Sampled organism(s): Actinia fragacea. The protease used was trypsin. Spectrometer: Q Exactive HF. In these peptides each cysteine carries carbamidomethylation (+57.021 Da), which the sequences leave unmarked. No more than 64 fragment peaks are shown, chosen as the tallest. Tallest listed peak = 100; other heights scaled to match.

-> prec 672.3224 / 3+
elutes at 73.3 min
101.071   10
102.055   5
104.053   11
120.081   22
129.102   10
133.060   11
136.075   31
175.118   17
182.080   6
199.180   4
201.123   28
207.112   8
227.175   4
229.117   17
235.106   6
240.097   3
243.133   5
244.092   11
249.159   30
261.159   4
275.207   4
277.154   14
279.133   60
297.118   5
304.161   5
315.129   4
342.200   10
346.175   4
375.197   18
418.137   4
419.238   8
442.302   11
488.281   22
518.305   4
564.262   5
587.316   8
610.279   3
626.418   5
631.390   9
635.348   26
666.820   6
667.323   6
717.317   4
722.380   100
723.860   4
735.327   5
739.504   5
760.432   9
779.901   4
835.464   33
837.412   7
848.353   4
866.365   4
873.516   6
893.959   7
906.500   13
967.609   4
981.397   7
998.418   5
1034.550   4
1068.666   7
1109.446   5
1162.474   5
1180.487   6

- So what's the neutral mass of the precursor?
  Multiplying (m/z − 1.00728) by 3 gives a neutral mass of 2013.945 Da.

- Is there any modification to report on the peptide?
  No, there is none to report.

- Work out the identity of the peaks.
  y1 = 175.118, y2 = 304.161, y3 = 375.197, y4 = 488.281, y5 = 635.348, y6 = 722.380, y7 = 835.464, y8 = 906.500, y9 = 1034.550, b2 = 277.154, b5 = 564.262, b8 = 735.327, b9 = 866.365, b10 = 981.397, b11 = 1109.446, b12 = 1180.487, b8-H2O = 717.317, b9-H2O = 848.353, b12-H2O = 1162.474, a2 = 249.159, internal-IS = 201.123, internal-SF-CO = 207.112, internal-SF = 235.106, internal-DQ = 244.092, internal-FL = 261.159, internal-DQA = 315.129, Q immonium = 101.071, E immonium = 102.055, M immonium = 104.053, F immonium = 120.081, Y immonium = 136.075

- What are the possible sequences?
  YIGTEGGGMDQAISFLAER, confident

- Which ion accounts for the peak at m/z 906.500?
  That's y8 at m/z 906.500, in other words the last 8 residues (AISFLAER), charge 1+.

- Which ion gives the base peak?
  Peak m/z 722.380 -> y6: the last 6 residues (SFLAER), charge 1+.